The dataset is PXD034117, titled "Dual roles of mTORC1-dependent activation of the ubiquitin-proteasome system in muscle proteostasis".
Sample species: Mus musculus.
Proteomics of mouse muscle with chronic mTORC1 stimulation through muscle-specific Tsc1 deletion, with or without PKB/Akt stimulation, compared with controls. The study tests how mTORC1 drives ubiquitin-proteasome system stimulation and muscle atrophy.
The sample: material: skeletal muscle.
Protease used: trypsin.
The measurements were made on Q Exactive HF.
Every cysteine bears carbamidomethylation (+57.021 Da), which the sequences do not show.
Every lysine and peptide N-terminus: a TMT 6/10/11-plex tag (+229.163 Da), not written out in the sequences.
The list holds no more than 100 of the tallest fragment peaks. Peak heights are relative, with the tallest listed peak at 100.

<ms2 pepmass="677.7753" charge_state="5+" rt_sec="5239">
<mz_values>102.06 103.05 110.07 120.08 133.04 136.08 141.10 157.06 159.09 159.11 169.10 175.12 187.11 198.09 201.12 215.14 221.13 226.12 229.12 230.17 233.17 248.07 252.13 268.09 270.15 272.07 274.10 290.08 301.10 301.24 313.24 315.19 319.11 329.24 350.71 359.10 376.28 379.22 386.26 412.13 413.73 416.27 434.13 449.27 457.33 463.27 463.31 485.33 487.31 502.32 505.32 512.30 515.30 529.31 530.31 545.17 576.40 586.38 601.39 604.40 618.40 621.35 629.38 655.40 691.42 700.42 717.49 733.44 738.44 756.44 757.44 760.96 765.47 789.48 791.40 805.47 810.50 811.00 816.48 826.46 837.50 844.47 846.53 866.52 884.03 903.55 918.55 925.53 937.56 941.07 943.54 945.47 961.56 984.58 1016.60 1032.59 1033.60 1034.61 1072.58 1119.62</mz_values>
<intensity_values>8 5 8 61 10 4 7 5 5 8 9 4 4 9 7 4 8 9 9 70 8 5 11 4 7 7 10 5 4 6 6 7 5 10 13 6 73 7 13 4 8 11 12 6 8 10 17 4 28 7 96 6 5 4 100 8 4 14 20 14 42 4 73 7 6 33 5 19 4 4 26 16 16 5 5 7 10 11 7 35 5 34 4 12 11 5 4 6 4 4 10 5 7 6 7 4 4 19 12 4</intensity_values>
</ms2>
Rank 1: VSNVAGSVECSADLFVKEPATFIEK - 99%
Mods: only the fixed ones | Molecular formula: C143[13C]12H249N32[15N]3O46S | Theoretical neutral mass: 3383.8255 Da | Intensity explained: 79% | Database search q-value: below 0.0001 | Protein: Titin (Ttn, A2ASS6) | Position in protein: 5168-5192 | Protein's organism: Mus musculus | Measured neutral mass: 3383.840 Da | Order taken from the database: C10-S11, A12-L14, K17-E18
Peak assignments: y1 +K at 376.28, y2 +E at 505.32, y3 +I at 618.40, y4 +F at 765.47, y5 +T at 866.52, y6 +A at 937.56, y7 +P at 1034.61, y9++ +KE at 760.96, y10++ +V at 810.50, y11++ +F at 884.03, y14++ +ADL at 1033.60, b1 +V at 329.24, b2 +S at 416.27, b3 +N at 530.31, b4 +V at 629.38, b5 +A at 700.42, b6 +G at 757.44, b7 +S at 844.47, b8 +V at 943.54, b9 +E at 1072.58, y2-H2O at 487.31, y7-H2O at 1016.60, b3-H2O at 512.30, b7-H2O at 826.46, b8-H2O at 925.53, a1 at 301.24, a3 at 502.32, a4 at 601.39, a7 at 816.48, int. PA-CO at 141.10, int. SV-CO at 159.11, int. PA at 169.10, int. SV at 187.11, int. VE-CO at 201.12, int. VE at 229.12, int. CS at 248.07, int. PAT-H2O at 252.13, int. PAT at 270.15, int. EC-H2O at 272.07, int. SAD at 274.10, int. EC at 290.08, int. CSA-H2O at 301.10, int. CSA at 319.11, int. CSAD at 434.13, int. VK at 457.33, int. VKE at 586.38, int. FVK at 604.40, int. KEPA at 655.40, int. LFVK at 717.49, int. FVKE at 733.44, immonium E at 102.06, immonium F at 120.08, immonium C(cam) at 133.04, intact tag at 230.17, y10++ iso1 at 811.00